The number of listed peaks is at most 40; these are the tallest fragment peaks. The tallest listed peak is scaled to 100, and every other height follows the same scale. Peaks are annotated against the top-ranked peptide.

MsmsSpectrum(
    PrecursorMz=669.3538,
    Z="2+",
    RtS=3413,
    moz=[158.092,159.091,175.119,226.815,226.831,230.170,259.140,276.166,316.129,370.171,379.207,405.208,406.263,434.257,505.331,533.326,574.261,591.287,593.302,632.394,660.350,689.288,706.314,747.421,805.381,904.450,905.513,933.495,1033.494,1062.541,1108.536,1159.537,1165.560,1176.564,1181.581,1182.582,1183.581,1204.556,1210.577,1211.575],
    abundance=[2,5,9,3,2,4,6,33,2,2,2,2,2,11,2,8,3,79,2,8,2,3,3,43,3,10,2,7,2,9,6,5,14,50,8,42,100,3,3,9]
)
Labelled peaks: 591.29 -> y4, 747.42 -> b4, 276.17 -> y2, 434.26 -> b1, 904.45 -> y7, 1062.54 -> b6, 175.12 -> y1, 533.33 -> b2, 632.39 -> b3, 933.50 -> b5, 259.14 -> y2-NH3, 159.09 -> imm(W), 706.31 -> y5, 805.38 -> y6, 574.26 -> y4-NH3, 689.29 -> y5-NH3, 158.09 -> y1-NH3, 660.35 -> precursor-H2O++, 405.21 -> y3, 406.26 -> a1, 316.13 -> int(WE), 505.33 -> a2
Match: [TMTpro]-EVVDWETR, almost certain
Formula: C53[13C]7H93N13[15N]2O19
Monoisotopic mass: 1336.6948 Da
Precursor error: -1.3 ppm
Cleavages seen: 7 of 7
Order not shown by the fragments: none

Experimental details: Proteolysis: trypsin. The measurements were made on Orbitrap Fusion Lumos.